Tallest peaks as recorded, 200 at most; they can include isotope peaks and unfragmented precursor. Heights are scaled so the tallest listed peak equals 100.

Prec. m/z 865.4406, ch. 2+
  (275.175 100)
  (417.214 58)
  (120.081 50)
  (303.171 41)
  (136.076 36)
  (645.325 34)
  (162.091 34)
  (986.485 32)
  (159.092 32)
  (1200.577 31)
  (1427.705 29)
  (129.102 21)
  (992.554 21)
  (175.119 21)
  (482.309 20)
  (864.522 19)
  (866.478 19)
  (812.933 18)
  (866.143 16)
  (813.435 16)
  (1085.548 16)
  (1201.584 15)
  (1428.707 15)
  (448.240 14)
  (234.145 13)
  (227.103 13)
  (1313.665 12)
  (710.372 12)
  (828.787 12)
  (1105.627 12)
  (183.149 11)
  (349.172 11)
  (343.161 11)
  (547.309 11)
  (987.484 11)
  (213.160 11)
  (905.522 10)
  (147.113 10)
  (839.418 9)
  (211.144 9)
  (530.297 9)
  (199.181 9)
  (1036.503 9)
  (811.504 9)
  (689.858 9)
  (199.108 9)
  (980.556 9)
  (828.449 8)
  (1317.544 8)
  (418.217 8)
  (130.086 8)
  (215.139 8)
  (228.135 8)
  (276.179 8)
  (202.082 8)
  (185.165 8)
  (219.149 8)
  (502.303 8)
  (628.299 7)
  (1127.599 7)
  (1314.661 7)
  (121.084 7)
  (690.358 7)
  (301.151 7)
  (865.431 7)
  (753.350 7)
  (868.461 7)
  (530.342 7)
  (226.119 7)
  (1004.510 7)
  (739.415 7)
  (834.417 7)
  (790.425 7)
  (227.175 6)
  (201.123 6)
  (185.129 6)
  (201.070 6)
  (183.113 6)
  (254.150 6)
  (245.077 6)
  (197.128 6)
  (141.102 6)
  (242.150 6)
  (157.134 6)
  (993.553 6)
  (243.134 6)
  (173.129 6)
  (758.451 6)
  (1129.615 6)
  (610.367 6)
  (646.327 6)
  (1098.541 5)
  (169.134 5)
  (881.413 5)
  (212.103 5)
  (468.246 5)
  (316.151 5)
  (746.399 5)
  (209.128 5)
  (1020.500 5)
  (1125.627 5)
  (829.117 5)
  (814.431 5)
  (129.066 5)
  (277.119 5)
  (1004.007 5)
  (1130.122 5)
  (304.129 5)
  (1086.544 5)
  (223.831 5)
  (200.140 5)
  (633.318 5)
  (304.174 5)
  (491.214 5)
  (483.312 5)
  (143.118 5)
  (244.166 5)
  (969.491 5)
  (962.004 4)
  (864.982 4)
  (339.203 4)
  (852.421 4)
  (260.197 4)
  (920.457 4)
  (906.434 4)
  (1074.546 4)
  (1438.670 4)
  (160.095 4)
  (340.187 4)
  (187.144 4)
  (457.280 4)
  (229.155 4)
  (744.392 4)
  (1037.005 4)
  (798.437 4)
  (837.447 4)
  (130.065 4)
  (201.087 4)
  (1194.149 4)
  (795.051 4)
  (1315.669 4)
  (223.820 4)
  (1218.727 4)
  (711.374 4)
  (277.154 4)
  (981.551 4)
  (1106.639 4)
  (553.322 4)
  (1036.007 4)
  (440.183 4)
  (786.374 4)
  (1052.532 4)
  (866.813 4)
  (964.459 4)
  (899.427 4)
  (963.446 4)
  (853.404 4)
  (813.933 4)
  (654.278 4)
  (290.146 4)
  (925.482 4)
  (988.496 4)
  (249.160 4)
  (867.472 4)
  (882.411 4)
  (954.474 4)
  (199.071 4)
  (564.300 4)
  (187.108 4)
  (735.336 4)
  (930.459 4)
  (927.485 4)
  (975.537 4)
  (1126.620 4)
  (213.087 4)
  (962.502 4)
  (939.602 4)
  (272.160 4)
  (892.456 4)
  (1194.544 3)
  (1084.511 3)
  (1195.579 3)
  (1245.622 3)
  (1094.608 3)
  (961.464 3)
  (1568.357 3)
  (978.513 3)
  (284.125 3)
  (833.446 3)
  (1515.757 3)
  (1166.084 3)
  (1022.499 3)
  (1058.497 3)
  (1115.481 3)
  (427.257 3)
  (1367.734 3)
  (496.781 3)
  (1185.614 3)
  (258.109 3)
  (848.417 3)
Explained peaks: 147.113 -> y_1, 234.145 -> y_2, 349.172 -> y_3, 448.240 -> y_4, 547.309 -> y_5, 710.372 -> y_6, 839.418 -> y_7, 986.485 -> y_8, 1085.548 -> y_9, 1200.577 -> y_10, 1313.665 -> y_11, 1427.705 -> y_12, 303.171 -> b_2, 417.214 -> b_3, 530.297 -> b_4, 645.325 -> b_5, 744.392 -> b_6, 1020.500 -> b_8, 129.102 -> y_1-H2O, 130.086 -> y_1-NH3, 628.299 -> b_5-NH3, 275.175 -> a_2, 502.303 -> a_4, 200.140 -> int. NL-CO, 228.135 -> int. NL, 277.119 -> int. FE, 343.161 -> int. NLD, 440.183 -> int. FEY, 491.214 -> int. DVFE, 120.081 -> immonium F, 136.076 -> immonium Y, 121.084 -> immonium F 13C, 276.179 -> a_2 13C, 304.174 -> b_2 13C, 418.217 -> b_3 13C, 646.327 -> b_5 13C, 711.374 -> y_6 13C, 987.484 -> y_8 13C, 988.496 -> y_8 13C2, 1086.544 -> y_9 13C, 1201.584 -> y_10 13C, 1314.661 -> y_11 13C, 1315.669 -> y_11 13C2, 1428.707 -> y_12 13C
First choice: [Delta:H(2)C(2)]-LYNLDVFEYVVDSK
Certainty: moderate, 80%
Close rivals: anything else [very low, 20%]
Precursor neutral mass: 1728.867 Da

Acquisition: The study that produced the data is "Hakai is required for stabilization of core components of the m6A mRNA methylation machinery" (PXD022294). The origin of the sample is Drosophila melanogaster. Conditions of this sample: strain: S2R+; material: cells; genotype: control knockdown (lacZ dsRNA). Proteins were digested with trypsin. MS2 spectra: HCD, acquired on Q Exactive Plus.